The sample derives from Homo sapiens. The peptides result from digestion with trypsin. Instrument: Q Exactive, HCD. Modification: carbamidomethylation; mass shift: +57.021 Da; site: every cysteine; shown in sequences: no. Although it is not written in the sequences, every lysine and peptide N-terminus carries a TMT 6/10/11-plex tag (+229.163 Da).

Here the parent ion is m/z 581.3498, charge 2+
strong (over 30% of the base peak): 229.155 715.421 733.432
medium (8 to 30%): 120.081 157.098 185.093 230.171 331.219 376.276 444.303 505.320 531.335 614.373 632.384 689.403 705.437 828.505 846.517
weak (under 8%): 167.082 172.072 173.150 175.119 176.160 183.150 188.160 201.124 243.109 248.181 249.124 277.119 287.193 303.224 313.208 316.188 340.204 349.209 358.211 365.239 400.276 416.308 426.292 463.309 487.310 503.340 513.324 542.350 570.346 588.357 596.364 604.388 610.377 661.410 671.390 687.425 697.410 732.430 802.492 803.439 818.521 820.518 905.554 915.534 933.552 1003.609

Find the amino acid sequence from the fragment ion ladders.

Given a precursor m/z of 581.3498 and a charge of 2+, the neutral mass equals 1160.685 Da.

b series, N-terminal residue first, counted from a proton (1.007):
b1 331.219: +330.212 = T with the terminal +229.16
b2 444.303: +113.084 = L/I
b3 531.335: +87.032 = S
b4 632.384: +101.049 = T
b5 733.432: +101.048 = T
b6 846.517: +113.085 = L/I
b7 933.552: +87.035 = S
What remains between the final b ion and the whole peptide (MH+, less water)? 210.13 = maybe L/I + P; order not shown

Combined: TLSTTLS<gap 210.13>. These steps give only the mass of each gap. L = Leu or Ile.

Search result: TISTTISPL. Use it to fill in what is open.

210.13: PL, 210.137 by calculation
Calculated mass 1160.686 Da; observed 1160.685 Da.

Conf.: firm, 99%
Peaks accounted for:
m/z 157.098: internal SP-CO
m/z 167.082: internal SP-H2O
m/z 185.093: internal SP
m/z 201.124: internal IS
m/z 229.155: y2
m/z 230.171: intact tag
m/z 303.224: a1
m/z 316.188: y3
m/z 331.219: b1
m/z 416.308: a2
m/z 426.292: b2-H2O
m/z 444.303: b2
m/z 503.340: a3
m/z 513.324: b3-H2O
m/z 531.335: b3
m/z 604.388: a4
m/z 614.373: b4-H2O
m/z 632.384: b4
m/z 705.437: a5
m/z 715.421: b5-H2O
m/z 733.432: b5
m/z 818.521: a6
m/z 828.505: b6-H2O
m/z 846.517: b6
m/z 905.554: a7
m/z 915.534: b7-H2O
m/z 933.552: b7